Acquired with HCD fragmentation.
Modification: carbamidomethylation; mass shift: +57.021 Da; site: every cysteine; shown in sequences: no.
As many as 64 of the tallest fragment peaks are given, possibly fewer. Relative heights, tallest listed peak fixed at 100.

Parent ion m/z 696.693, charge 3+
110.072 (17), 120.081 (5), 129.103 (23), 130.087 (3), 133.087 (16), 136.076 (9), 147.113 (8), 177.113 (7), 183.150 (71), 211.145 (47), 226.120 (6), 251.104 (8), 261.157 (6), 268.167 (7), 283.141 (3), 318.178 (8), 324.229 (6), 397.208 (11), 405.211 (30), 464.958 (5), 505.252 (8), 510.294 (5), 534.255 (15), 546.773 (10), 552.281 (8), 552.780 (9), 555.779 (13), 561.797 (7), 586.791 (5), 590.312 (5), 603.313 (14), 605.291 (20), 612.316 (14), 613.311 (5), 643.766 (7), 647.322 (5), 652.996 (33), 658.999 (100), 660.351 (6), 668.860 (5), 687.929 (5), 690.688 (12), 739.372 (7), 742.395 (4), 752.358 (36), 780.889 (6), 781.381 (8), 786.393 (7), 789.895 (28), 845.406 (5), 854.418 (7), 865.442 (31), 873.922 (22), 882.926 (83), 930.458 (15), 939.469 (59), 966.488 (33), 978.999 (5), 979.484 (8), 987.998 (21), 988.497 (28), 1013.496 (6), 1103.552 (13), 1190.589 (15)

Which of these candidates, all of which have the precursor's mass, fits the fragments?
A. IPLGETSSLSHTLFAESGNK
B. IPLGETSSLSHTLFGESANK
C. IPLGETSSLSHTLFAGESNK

A fits best. b and y ions with a match: 25 for A, 22 for B and 23 for C.

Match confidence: 99%
Explained peaks: y1 at 147.11, y2 at 261.16, y3 at 318.18, y4 at 405.21, y5 at 534.26, y6 at 605.29, y7 at 752.36, y8 at 865.44, y9 at 966.49, y10 at 1103.55, y10(2+) at 552.28, y11 at 1190.59, y14(2+) at 739.37, y15(2+) at 789.90, y16(2+) at 854.42, y17(2+) at 882.93, y18(2+) at 939.47, y19(2+) at 988.00, y19(3+) at 659.00, b2 at 211.15, b3 at 324.23, b5 at 510.29, b11(2+) at 561.80, b12(2+) at 612.32, b13(2+) at 668.86, b14(2+) at 742.40, y1-H2O at 129.10, y1-NH3 at 130.09, y11-H2O(2+) at 586.79, y15-H2O(2+) at 780.89, y15-NH3(2+) at 781.38, y16-H2O(2+) at 845.41, y17-H2O(2+) at 873.92, y18-H2O(2+) at 930.46, y19-H2O(2+) at 979.00, y19-NH3(2+) at 979.48, b12-H2O(2+) at 603.31, a2 at 183.15, precursor-H2O(3+) at 690.69, PLG internal at 268.17, PLGE internal at 397.21, Imm-H at 110.07, Imm-F at 120.08, y10(2+)+i at 552.78, y19(2+)+i at 988.50